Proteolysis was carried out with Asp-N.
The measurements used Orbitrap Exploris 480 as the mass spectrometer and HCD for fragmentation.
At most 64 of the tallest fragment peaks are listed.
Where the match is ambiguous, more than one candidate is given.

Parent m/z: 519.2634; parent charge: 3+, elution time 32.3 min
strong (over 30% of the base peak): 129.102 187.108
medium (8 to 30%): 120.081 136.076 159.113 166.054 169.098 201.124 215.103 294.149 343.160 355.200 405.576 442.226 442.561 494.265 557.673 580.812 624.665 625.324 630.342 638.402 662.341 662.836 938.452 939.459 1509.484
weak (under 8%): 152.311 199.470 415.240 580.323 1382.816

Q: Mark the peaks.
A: {"120.08": "imm. F", "166.05": "y1", "187.11": "a2", "201.12": "int(SI)", "215.10": "b2", "294.15": "y2", "343.16": "b3", "355.20": "y6(2+)", "494.27": "y4", "662.34": "y11-H2O(2+)", "662.84": "y11-NH3(2+)"}

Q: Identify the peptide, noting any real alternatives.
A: DVQFKNDSKSIKM(+15.99)
Estimated confidence: 0.99
Also possible: none

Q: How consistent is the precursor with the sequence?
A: The theoretical value, m/z 519.2643, yields a relative error of -1.8 ppm.